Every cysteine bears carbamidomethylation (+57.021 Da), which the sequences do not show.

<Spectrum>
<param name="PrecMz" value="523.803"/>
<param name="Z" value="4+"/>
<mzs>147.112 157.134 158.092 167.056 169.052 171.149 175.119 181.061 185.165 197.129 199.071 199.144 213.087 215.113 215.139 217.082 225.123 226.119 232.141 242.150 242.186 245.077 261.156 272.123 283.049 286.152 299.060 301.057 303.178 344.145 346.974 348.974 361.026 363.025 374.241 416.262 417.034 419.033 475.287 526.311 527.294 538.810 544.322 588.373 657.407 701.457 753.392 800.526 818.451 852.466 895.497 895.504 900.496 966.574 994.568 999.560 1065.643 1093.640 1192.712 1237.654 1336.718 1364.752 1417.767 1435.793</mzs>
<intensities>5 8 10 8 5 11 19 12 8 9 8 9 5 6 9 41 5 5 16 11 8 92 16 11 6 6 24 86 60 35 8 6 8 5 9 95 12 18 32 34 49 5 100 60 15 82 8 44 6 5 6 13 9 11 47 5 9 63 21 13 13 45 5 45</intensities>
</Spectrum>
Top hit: LKKPDANQVVVGDALQLAGR
Certainty: 99%
Formula: C91H158N28O28
Monoisotopic mass: 2091.1800 Da
From protein: tRNA pseudouridine synthase D (truD, A0ABD0BPI3)
Residues the ladder does not order: L1-K2, K3-Q8, G12-D13
Fragment matches:
175.119,y1
232.141,y2
303.178,y3
416.262,y4
544.322,y5
657.407,y6
900.496,y9
999.560,y10
242.186,b2
895.497,b8
994.568,b9
1093.640,b10
1192.712,b11
1364.752,b13
1435.793,b14
895.504,b17^2+
158.092,y1-NH3
215.113,y2-NH3
286.152,y3-NH3
527.294,y5-NH3
538.810,b10-NH3^2+
1417.767,b14-H2O
966.574,a9
1065.643,a10
171.149,int(VV-CO)
199.144,int(VV)
213.087,int(PD)
242.150,int(LQ)
272.123,int(VGD)

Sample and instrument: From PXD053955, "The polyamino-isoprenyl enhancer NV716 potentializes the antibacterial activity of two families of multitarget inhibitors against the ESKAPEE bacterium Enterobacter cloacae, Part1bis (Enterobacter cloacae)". The sample was taken from Enterobacter cloacae. The sample: strain: ATCC 23355; material: cell lysate; extract: streptavidin enrichment of click-labelled proteins. The sample was digested using trypsin. Run on Q Exactive Plus. The software merged each recognised isotope cluster into one peak at charge 1.